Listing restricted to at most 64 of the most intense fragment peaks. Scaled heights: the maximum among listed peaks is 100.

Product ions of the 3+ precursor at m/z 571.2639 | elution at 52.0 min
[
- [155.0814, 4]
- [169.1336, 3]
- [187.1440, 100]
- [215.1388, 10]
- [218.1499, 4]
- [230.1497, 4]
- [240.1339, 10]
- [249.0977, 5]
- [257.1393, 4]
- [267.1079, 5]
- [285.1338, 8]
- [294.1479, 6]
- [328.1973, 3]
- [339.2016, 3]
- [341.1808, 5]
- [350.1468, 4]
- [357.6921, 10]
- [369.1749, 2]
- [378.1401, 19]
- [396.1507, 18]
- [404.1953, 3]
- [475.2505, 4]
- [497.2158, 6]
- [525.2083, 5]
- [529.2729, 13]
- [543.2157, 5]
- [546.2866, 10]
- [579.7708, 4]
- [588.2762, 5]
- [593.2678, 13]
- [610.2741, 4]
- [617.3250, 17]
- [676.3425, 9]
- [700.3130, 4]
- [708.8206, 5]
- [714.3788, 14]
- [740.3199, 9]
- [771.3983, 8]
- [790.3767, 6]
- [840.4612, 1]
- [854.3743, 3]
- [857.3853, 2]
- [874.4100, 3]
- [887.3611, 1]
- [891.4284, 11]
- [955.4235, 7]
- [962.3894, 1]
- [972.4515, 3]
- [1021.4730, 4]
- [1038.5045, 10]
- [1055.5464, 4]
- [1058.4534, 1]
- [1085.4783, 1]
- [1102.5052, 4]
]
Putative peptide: TIEEHFTNFGNQM(+15.99)K (confidence 99%)
Modifications: oxidation on M13
Calculated mass: 1710.7672 Da
Matched intensity: 59%
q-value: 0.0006
Source protein: Apolipoprotein C-I (apoc1, A0A1S3N6L4)
Precursor neutral mass: 1710.770 Da
Ions assigned: 187.1440 = a2, 215.1388 = b2, 230.1497 = y2-CH4SO, 294.1479 = y2, 378.1401 = internal EEH-H2O, 396.1507 = internal EEH, 404.1953 = y3-H2O, 529.2729 = y5-CH4SO, 543.2157 = internal EEHF, 579.7708 = b10-H2O 2+, 593.2678 = y5, 610.2741 = b5, 676.3425 = y6-CH4SO, 740.3199 = y12-H2O 2+, 790.3767 = y7-CH4SO, 854.3743 = y7, 891.4284 = y8-CH4SO, 955.4235 = y8, 972.4515 = b8, 1085.4783 = y9-NH3, 1102.5052 = y9
Apparently also in the isolation window: EKVGPLTNDFKGQVGPAAEQAK/4 at m/z 571.80, with 218.1499 = y2, 475.2505 = y4, 546.2866 = y5, 617.3250 = y6, 714.3788 = y7, 771.3983 = y8, 1055.5464 = y11

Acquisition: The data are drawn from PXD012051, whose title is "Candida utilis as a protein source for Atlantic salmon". In terms of species, the sample is from Salmo salar. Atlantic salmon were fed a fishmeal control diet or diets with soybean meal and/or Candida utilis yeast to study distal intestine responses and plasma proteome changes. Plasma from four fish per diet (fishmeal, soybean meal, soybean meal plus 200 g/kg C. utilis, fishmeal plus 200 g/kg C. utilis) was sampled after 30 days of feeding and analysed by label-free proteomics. The sample: material: blood plasma. The proteins had been digested by trypsin. MS used: Q Exactive.